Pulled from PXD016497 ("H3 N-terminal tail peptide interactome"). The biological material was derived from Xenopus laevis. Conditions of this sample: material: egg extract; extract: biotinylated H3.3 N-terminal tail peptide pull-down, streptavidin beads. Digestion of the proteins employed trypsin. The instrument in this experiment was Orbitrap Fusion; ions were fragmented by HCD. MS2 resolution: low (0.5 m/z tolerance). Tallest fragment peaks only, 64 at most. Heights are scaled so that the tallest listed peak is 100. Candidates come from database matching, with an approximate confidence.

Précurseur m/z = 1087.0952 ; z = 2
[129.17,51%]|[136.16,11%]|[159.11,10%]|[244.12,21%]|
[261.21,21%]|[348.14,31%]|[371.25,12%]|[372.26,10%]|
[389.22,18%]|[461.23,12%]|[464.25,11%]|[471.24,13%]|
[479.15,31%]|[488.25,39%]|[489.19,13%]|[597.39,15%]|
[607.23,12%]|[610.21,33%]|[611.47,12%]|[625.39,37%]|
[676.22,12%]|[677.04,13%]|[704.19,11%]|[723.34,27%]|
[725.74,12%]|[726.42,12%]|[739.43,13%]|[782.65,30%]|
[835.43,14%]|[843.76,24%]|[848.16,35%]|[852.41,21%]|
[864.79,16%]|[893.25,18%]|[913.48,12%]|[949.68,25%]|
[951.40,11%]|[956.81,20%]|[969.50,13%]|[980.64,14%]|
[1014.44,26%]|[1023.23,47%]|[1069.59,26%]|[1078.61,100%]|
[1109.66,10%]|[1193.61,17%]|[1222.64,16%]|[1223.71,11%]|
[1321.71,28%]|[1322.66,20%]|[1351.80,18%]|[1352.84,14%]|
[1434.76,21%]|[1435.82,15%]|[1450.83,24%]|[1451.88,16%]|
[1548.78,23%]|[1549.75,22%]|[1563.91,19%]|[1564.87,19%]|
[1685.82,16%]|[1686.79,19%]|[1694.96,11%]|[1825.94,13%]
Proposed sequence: KFLVHNIKELEVLMMSNK - high
Modified residues: none; Formula: C98H165N25O26S2; Calculated mass: 2172.1799 Da; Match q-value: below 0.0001; Neutral mass: 2172.176 Da; Residues whose order the peaks leave open: N17-K18
Peak identities: 129.17 [y1-H2O+], 1023.23 [y17++], 488.25 [b4+], 625.39 [b5+], 848.16 [b14++], 610.21 [y5+], 479.15 [y4+], 348.14 [y3+], 782.65 [b13++], 1321.71 [y11+], 723.34 [y6+], 949.68 [y16++], 1450.83 [b12+], 1548.78 [y13+], 1549.75 [y13+ iso1], 852.41 [b7+], 1434.76 [y12+], 244.12 [y2-NH3+], 261.21 [y2+], 1322.66 [y11+ iso1], 1686.79 [y14+ iso1], 1564.87 [b13+ iso1], 1563.91 [b13+], 389.22 [b3+], 1351.80 [b11+], 1193.61 [y10+], 1685.82 [y14+], 1451.88 [b12+ iso1], 1222.64 [b10+], 597.39 [a5+ or y10++], 1435.82 [y12+ iso1], 980.64 [b8+], 1352.84 [b11+ iso1], 835.43 [b7-NH3+], 489.19 [b4+ iso1], 1825.94 [b15+], 739.43 [b6+], 471.24 [b4-NH3+], 913.48 [b15++], 461.23 [y4-H2O+], 371.25 [b3-H2O+], 1223.71 [b10+ iso1], 951.40 [y8+], 1694.96 [b14+], 1109.66 [b9+]